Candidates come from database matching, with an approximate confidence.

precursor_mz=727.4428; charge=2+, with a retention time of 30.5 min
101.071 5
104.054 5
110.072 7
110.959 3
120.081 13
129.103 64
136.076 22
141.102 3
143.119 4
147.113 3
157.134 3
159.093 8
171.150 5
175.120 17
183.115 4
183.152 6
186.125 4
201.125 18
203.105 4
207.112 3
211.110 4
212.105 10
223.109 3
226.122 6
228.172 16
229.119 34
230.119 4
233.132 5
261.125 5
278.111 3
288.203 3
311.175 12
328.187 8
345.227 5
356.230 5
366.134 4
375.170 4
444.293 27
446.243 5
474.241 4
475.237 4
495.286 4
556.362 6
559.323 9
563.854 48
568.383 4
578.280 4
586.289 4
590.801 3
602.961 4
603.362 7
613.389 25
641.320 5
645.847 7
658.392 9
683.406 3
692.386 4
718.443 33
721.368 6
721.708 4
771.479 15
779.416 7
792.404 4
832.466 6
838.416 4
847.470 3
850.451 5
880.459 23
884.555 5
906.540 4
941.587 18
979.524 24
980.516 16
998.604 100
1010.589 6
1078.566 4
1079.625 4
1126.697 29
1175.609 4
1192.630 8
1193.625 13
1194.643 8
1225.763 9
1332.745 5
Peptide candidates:
1. EVVKGGLLVDVGLR (confident)
Mods: none | Formula: C65H116N18O19 | Calculated mass: 1452.8664 Da | Error: +3.2 ppm | Share of listed intensity explained: 51% | Backbone bonds with an ion: 12 of 13 | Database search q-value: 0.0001 | Measured neutral mass: 1452.871 Da
Peak annotations:
175.120  y1
186.125  int. KG
201.125  a2
211.110  b2-H2O
228.172  int. VK
229.119  b2
288.203  y2
328.187  b3
345.227  y3
356.230  int. KGGL
444.293  y4
495.286  b5-H2O
559.323  y5
563.854  y11++
613.389  y12++
658.392  y6
683.406  b7
718.443  precursor-H2O++
771.479  y7
884.555  y8
941.587  y9
998.604  y10
1010.589  b10
1126.697  y11
1225.763  y12

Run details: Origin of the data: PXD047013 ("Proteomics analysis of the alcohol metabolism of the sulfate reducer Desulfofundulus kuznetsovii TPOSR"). The material is from Desulfofundulus sp. TPOSR. The sample: strain: TPOSR (DSM 110707); genome: GCF_011393055.1; material: cells; treatment: lactate (20 mM) as electron donor; time: mid-exponential phase. The protease used was trypsin. Spectra were acquired by HCD fragmentation; the instrument was Orbitrap Exploris 480.